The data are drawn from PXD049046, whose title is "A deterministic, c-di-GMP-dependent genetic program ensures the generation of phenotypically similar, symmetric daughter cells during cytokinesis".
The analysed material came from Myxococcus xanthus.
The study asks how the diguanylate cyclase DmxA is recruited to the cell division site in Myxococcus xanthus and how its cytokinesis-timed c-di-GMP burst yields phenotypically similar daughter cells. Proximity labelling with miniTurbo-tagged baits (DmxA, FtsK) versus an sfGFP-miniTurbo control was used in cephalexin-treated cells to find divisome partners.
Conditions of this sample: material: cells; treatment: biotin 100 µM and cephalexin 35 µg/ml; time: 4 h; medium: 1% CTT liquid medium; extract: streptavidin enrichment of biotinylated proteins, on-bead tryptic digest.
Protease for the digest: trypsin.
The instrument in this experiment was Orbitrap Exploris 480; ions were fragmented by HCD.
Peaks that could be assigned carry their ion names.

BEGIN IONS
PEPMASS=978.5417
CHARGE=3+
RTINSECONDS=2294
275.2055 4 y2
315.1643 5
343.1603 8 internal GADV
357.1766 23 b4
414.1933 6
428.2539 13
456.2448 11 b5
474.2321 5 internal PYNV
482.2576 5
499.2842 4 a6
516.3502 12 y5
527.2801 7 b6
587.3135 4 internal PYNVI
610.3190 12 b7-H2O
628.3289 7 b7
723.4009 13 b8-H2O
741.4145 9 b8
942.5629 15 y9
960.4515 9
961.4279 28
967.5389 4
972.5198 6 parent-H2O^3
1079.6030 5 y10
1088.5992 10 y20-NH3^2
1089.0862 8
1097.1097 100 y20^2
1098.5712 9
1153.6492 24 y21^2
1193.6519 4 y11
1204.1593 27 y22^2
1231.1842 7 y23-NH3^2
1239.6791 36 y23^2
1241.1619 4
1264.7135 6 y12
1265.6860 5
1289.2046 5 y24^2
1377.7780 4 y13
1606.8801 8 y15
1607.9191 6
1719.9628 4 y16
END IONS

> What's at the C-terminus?
Lysine, symbol K.

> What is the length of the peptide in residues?
It has 28 residues.

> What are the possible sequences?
{"LGADVATLPYNVITQLANHPLTDAGIKK": "99%"}